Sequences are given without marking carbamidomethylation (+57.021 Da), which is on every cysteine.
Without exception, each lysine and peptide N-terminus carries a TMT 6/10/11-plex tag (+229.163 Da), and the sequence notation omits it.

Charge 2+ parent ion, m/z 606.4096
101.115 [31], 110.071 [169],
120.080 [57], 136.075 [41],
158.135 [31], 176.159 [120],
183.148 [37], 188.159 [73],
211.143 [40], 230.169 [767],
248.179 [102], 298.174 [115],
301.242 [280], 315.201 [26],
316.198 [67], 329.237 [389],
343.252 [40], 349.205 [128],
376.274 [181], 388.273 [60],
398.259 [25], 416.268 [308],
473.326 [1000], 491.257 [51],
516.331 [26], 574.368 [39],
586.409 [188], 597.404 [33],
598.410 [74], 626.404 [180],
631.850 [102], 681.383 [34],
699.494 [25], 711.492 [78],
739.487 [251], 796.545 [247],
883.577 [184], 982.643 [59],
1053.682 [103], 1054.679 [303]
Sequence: VSPILPK
How sure: secure
Cleavages seen: 6 of 6 | Source protein: Protein-tyrosine-phosphatase (NEMVEDRAFT_v1g246683, A7SQ18) | Residues: 86-92 | Taxon: Nematostella vectensis | Order not fixed by the main ion series: none
Identified fragments: 183.148 -> int. PI-CO | 211.143 -> int. PI | 230.169 -> intact tag | 298.174 -> int. SPI | 301.242 -> a1 | 329.237 -> b1 | 376.274 -> y1 | 388.273 -> a2 | 398.259 -> b2-H2O | 416.268 -> b2 | 473.326 -> y2 | 586.409 -> y3 | 597.404 -> precursor-H2O++ | 598.410 -> a4 | 626.404 -> b4 | 699.494 -> y4 | 711.492 -> a5 | 739.487 -> b5 | 796.545 -> y5 | 883.577 -> y6

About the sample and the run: The specimen is from Nematostella vectensis. Sample conditions: material: decellularized mesoglea (extracellular matrix). Proteins were digested with trypsin. Instrument used: Q Exactive.